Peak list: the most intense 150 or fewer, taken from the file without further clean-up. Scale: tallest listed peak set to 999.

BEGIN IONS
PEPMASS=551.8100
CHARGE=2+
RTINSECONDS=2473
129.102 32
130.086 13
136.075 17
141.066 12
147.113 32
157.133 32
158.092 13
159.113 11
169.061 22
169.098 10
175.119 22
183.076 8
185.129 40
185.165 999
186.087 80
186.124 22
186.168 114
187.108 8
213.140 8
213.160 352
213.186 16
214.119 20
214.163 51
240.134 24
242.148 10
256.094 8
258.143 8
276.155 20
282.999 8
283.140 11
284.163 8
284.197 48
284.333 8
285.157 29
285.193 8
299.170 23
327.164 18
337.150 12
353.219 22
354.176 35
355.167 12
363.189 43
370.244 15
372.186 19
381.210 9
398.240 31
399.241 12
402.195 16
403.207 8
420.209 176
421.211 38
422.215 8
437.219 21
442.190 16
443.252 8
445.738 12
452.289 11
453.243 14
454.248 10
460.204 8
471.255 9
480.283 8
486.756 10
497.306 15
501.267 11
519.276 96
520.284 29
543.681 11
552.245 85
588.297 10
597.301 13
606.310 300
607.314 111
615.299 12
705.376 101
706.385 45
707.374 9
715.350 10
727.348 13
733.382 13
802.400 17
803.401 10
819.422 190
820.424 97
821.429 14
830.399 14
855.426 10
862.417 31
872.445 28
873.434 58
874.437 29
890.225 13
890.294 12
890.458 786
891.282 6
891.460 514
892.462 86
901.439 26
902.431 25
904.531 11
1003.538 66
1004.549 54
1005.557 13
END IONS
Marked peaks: 129.102 y_1-H2O; 130.086 y_1-NH3; 147.113 y_1; 157.133 int IA-CO; 158.092 int AN-CO; 159.113 int VS-CO; 169.098 int VS-H2O; 185.129 int IA; 185.165 a_2; 186.087 int AN; 186.124 int NV-CO; 186.168 a_2 isotope; 187.108 int VS; 213.160 b_2; 214.119 int NV; 214.163 b_2 isotope; 258.143 y_2-H2O; 276.155 y_2; 284.197 b_3; 285.157 int ANV; 299.170 int IAN; 363.189 y_3; 370.244 a_4; 372.186 int ANVS; 381.210 b_4-NH3; 398.240 b_4; 399.241 b_4 isotope; 402.195 y_4-H2O; 420.209 y_4; 421.211 y_4 isotope; 422.215 y_4 2nd isotope; 437.219 y_9-NH3++; 445.738 y_9++; 480.283 b_5-NH3; 497.306 b_5; 501.267 y_5-H2O; 519.276 y_5; 520.284 y_5 isotope; 588.297 y_6-H2O; 606.310 y_6; 607.314 y_6 isotope; 705.376 y_7; 706.385 y_7 isotope; 802.400 y_8-NH3; 803.401 y_8-NH3 isotope; 819.422 y_8; 820.424 y_8 isotope; 821.429 y_8 2nd isotope; 872.445 y_9-H2O; 873.434 y_9-NH3; 874.437 y_9-NH3 isotope; 890.458 y_9; 891.460 y_9 isotope; 892.462 y_9 2nd isotope; 1003.538 y_10; 1004.549 y_10 isotope; 1005.557 y_10 2nd isotope
Likeliest peptide: VIANVSVGSEK (99%)
Mods: none; Chemical formula: C47H83N13O17; Calculated monoisotopic mass: 1101.6030 Da; Protein: aldehyde dehydrogenase (NAD(+)) (RvY_07732-1, A0A1D1V8A1); Residues: 76-86; Observed mass: 1101.605 Da

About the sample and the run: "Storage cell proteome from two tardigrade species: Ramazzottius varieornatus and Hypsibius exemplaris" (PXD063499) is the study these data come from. Organisms in this study: Ramazzottius varieornatus and Hypsibius exemplaris. Conditions of this sample: material: storage cells; treatment: starved 48 h. Proteins were digested with trypsin. Which instrument and fragmentation? Orbitrap Exploris 480 and HCD.